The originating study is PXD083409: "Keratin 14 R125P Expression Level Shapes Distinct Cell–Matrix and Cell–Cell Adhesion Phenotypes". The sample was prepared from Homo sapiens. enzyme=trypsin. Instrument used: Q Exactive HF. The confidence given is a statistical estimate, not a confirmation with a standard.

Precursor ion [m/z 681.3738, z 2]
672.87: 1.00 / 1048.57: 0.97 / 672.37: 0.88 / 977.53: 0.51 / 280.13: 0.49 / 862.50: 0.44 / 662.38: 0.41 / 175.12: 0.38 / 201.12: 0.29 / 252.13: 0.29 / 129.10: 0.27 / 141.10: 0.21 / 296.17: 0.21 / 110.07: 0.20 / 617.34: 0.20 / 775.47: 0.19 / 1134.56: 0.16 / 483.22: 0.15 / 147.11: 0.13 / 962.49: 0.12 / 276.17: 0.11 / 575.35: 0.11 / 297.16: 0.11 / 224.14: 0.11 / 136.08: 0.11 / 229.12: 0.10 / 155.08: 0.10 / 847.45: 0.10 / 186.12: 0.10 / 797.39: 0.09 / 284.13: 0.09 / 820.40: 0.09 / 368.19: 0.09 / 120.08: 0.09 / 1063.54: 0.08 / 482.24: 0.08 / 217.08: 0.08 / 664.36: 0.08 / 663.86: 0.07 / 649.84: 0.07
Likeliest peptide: QK(cam)ADSLSSLVTR
How sure: high, 90%
PTMs: carbamidomethylation on K2 | Elemental formula: C56H100N18O21 | Precursor error: +1.5 ppm | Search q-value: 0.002 | Species: Homo sapiens | Measured neutral mass: 1360.733 Da | Residues the ladder does not order: S8-V10
Explained peaks:
672.87: 1.00 = precursor-NH3 2+ / 1048.57: 0.97 = y10 / 672.37: 0.88 = precursor-H2O 2+ / 977.53: 0.51 = y9 / 280.13: 0.49 = ? / 862.50: 0.44 = y8 / 662.38: 0.41 = y6 / 175.12: 0.38 = y1 / 201.12: 0.29 = internal SL / 252.13: 0.29 = ? / 129.10: 0.27 = ? / 141.10: 0.21 = ? / 296.17: 0.21 = b2-H2O / 110.07: 0.20 = ? / 617.34: 0.20 = y11 2+ / 775.47: 0.19 = y7 / 1134.56: 0.16 = ? / 483.22: 0.15 = b4-NH3 / 147.11: 0.13 = ? / 962.49: 0.12 = ? / 276.17: 0.11 = y2 / 575.35: 0.11 = y5 / 297.16: 0.11 = b2-NH3 / 224.14: 0.11 = ? / 136.08: 0.11 = ? / 229.12: 0.10 = ? / 155.08: 0.10 = ? / 847.45: 0.10 = ? / 186.12: 0.10 = ? / 797.39: 0.09 = ? / 284.13: 0.09 = ? / 820.40: 0.09 = ? / 368.19: 0.09 = b3-NH3 / 120.08: 0.09 = ? / 1063.54: 0.08 = ? / 482.24: 0.08 = b4-H2O / 217.08: 0.08 = ? / 664.36: 0.08 = ? / 663.86: 0.07 = ? / 649.84: 0.07 = ?